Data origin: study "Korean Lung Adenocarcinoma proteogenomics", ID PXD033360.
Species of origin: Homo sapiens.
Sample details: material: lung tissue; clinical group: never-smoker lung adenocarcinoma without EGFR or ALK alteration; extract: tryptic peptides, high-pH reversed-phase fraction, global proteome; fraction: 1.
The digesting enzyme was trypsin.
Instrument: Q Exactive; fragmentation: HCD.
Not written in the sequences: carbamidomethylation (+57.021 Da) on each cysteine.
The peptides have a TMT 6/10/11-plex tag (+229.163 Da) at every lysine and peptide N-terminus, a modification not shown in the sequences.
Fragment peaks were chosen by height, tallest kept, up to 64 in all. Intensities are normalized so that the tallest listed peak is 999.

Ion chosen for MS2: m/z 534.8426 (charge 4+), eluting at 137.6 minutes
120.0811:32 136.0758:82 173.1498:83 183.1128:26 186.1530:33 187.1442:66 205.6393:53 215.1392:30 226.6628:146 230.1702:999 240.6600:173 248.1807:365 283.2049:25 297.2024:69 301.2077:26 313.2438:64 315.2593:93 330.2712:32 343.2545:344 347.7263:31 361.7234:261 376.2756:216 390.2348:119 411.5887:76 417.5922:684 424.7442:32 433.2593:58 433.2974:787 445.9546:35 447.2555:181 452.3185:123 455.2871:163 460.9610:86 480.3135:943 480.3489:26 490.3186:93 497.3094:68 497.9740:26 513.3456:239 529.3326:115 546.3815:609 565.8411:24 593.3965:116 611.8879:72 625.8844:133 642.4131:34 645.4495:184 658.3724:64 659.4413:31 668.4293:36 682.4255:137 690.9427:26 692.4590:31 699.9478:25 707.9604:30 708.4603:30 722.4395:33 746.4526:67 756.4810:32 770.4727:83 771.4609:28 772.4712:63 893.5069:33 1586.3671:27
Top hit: LHLEGNKLQVLGK
Estimated probability: 99%
Modified residues: only the fixed ones
Chemical formula: C89[13C]12H173N22[15N]3O24
Calculated mass: 2135.3399 Da
Precursor error: +0.7 ppm
Bond coverage: 12 of 12
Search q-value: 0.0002
Protein match: Leucine-rich alpha-2-glycoprotein (LRG1, P02750)
Species: Homo sapiens
Observed mass: 2135.341 Da
Marked peaks: 230.1702 -> whole tag; 480.3135 -> b2+; 433.2974 -> y2+; 417.5922 -> b7+++; 546.3815 -> y3+; 343.2545 -> b1+; 361.7234 -> b4++; 376.2756 -> y1+; 645.4495 -> y4+; 447.2555 -> b6++; 240.6600 -> b2++; 455.2871 -> b8+++; 682.4255 -> b8++; 625.8844 -> b7++; 452.3185 -> a2+; 390.2348 -> b5++; 593.3965 -> b3+; 529.3326 -> internal GNK; 315.2593 -> a1+; 297.2024 -> b3++; 746.4526 -> b9++; 658.3724 -> internal EGNK; 642.4131 -> internal GNKL; 722.4395 -> b4+; 893.5069 -> b6+; 756.4810 -> y5-NH3+; 708.4603 -> y9++ iso1; 707.9604 -> y9++; 497.9740 -> b9+++